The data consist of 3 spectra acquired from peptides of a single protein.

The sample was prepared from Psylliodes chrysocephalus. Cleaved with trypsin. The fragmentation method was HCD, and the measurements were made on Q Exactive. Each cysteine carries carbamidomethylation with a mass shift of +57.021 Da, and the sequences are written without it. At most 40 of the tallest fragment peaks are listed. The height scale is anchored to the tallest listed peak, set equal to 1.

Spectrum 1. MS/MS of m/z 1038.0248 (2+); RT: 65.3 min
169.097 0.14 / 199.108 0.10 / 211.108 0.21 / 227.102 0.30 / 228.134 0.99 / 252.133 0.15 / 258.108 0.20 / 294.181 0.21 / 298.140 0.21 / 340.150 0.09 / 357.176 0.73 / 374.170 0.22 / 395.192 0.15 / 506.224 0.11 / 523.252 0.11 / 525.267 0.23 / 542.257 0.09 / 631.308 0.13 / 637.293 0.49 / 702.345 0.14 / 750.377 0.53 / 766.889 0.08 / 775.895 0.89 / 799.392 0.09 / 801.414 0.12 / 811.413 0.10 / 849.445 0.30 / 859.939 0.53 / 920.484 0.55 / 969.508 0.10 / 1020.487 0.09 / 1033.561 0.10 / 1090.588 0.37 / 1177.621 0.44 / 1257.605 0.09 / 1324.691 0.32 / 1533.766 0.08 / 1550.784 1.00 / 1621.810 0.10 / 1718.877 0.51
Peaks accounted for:
294.181 → y2
523.252 → y4
637.293 → y5
750.377 → y6
849.445 → y7
920.484 → y8
1033.561 → y9
1090.588 → y10
1177.621 → y11
1324.691 → y12
1550.784 → y14
775.895 → y14^2
1621.810 → y15
811.413 → y15^2
1718.877 → y16
859.939 → y16^2
228.134 → b2
357.176 → b3
525.267 → b5
506.224 → y4-NH3
1533.766 → y14-NH3
766.889 → y14-H2O^2
211.108 → b2-NH3
340.150 → b3-NH3
169.097 → int PA
199.108 → int EP-CO
227.102 → int EP
258.108 → int QE
298.140 → int EPA
374.170 → int PEF
395.192 → int EPAP
542.257 → int PAPEF
631.308 → int PEFSGI
Ranking:
1. VQEPAPEFSGIAVINNDFK, probability 99%

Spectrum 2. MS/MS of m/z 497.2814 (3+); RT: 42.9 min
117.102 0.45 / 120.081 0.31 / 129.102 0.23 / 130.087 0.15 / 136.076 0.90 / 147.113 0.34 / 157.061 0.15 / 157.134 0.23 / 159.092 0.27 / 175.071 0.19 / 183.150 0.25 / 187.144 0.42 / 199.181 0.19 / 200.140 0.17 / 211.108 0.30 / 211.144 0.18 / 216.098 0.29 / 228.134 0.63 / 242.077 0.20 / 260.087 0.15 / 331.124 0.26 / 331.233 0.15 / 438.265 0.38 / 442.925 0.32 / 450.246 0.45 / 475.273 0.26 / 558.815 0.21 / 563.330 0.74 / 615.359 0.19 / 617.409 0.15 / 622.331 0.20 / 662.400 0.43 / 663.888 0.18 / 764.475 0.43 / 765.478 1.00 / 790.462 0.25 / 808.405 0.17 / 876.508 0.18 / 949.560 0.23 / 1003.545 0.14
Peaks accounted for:
147.113 → y1
331.233 → y3
1003.545 → y9
558.815 → y10^2
615.359 → y11^2
663.888 → y12^2
442.925 → y12^3
129.102 → y1-H2O
130.087 → y1-NH3
200.140 → y2-H2O
450.246 → y8-NH3^2
136.076 → Imm-Y
Ranking:
1. YPLLSDINKDIAK, probability 99%

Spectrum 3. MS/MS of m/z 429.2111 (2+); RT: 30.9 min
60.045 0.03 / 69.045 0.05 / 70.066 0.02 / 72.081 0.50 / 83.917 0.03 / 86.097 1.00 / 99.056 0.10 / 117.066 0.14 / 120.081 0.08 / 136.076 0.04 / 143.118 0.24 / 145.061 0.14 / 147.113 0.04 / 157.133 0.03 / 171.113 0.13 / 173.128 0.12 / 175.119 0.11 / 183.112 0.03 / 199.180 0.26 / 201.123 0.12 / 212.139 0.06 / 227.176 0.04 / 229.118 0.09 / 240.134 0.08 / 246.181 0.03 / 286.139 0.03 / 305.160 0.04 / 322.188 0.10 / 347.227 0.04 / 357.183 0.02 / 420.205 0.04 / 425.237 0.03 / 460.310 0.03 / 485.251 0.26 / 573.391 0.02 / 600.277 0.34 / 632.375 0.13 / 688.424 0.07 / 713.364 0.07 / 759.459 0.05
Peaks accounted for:
175.119 → y1
322.188 → y2
485.251 → y3
600.277 → y4
713.364 → y5
357.183 → y5^2
145.061 → b2
305.160 → y2-NH3
240.134 → b3-H2O
117.066 → a2
420.205 → precursor-H2O^2
173.128 → int SL-CO
183.112 → int SL-H2O
201.123 → int SL
229.118 → int LD
60.045 → Imm-S
86.097 → Imm-L/I
120.081 → Imm-F
136.076 → Imm-Y
Ranking:
1. GSLDYFR, probability 99%
Probably mixed in: VADILTVK/2 at m/z 429.77, with y1 147.113, b2 171.113, y2 246.181, b3 286.139, y3 347.227, y4 460.310, y6 688.424, y7 759.459

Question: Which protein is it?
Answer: thioredoxin-dependent peroxiredoxin (PSYICH_LOCUS310, A0A9P0CIT6).

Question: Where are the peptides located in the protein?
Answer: VQEPAPEFSGIAVINNDFK (40-58), YPLLSDINKDIAK (133-145), GSLDYFR (221-227).

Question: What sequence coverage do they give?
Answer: 39 of 239 residues, which is 16%.